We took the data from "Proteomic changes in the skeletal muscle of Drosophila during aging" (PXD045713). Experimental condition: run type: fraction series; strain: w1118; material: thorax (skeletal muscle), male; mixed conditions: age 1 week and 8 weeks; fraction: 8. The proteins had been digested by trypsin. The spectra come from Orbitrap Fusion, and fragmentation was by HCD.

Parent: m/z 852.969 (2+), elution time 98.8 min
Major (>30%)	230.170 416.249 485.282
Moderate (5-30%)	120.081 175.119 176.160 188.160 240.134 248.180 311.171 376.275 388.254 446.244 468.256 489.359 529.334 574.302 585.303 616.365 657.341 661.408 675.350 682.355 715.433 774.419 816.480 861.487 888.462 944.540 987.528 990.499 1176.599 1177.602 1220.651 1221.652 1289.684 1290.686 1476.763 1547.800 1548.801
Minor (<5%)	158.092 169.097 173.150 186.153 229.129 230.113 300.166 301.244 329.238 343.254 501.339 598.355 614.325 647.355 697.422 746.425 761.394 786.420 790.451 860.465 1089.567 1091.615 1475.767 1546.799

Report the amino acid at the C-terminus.
Arginine (R).

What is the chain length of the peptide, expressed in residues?
Peptide length = 13 residues.

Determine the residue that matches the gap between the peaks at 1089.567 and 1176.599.
With a residue mass of 87.032, serine (S) matches the gap of 87.032.

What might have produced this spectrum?
[TMT6plex]-WISVTQFEPAAAR
Estimated probability: 99%

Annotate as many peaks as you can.
175.119 y1 | 485.282 y5 | 614.325 y6 | 761.394 y7 | 990.499 y9 | 1089.567 y10 | 1176.599 y11 | 1289.684 y12 | 416.249 b1 | 529.334 b2 | 616.365 b3 | 715.433 b4 | 816.480 b5 | 944.540 b6 | 1091.615 b7 | 1220.651 b8 | 158.092 y1-NH3 | 229.129 y2-NH3 | 300.166 y3-NH3 | 468.256 y5-NH3 | 598.355 b3-H2O | 697.422 b4-H2O | 388.254 a1 | 501.339 a2 | 240.134 PAA internal | 311.171 PAAA internal | 120.081 imm. F | 230.170 tag ion | 1177.602 y11 isotope | 1221.652 b8 isotope | 1290.686 y12 isotope

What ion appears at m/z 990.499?
m/z 990.499 is assigned as y9, that is, the last 9 residues (TQFEPAAAR), charge 1+.